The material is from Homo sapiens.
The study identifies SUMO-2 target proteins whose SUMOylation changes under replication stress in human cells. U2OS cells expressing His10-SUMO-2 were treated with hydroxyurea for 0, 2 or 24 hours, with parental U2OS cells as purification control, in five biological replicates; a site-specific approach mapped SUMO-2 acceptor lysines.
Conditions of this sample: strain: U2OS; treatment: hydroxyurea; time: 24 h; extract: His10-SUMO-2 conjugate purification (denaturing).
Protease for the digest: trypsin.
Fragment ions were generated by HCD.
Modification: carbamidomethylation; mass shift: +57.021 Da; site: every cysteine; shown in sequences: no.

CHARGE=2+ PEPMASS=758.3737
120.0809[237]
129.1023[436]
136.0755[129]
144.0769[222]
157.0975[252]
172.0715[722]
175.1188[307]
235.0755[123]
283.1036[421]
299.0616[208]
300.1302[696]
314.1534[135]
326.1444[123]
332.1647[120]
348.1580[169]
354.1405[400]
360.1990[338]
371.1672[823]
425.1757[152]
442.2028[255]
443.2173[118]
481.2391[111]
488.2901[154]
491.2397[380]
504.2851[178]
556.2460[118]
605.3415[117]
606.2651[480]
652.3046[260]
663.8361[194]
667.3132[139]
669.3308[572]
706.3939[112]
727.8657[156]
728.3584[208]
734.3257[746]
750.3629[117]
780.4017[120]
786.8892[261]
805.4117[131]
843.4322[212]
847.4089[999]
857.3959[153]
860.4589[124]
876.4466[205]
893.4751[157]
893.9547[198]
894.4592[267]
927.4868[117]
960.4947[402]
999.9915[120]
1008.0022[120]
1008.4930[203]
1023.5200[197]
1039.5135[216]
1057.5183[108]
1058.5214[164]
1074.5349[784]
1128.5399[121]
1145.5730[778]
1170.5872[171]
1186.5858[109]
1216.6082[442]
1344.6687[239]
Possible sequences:
- [+43.0058]-QQAANLLQDMGQR - confident
PTMs: carbamylation on the N-terminus
Molecular formula: C60H102N22O22S
Calculated mass: 1514.7260 Da
Precursor error: +4.5 ppm
Backbone bonds with an ion: 11 of 12
Source protein: Cyclin-T1 (CCNT1, O60563)
Position in protein: 39-51
Species: Homo sapiens
Measured neutral mass: 1514.733 Da
Residues whose order the peaks leave open: G11-Q12
What each peak is: 144.0769 is a1; 172.0715 is b1; 175.1188 is y1; 283.1036 is b2-NH3; 300.1302 is b2; 354.1405 is b3-NH3; 360.1990 is y3; 371.1672 is b3; 425.1757 is b4-NH3; 442.2028 is b4; 491.2397 is y4; 556.2460 is b5; 606.2651 is y5; 652.3046 is b6-NH3; 663.8361 is y12-H2O^2+; 669.3308 is b6; 734.3257 is y6; 847.4089 is y7; 960.4947 is y8; 1057.5183 is y9-NH3; 1074.5349 is y9; 1128.5399 is y10-NH3; 1145.5730 is y10; 1216.6082 is y11; 1344.6687 is y12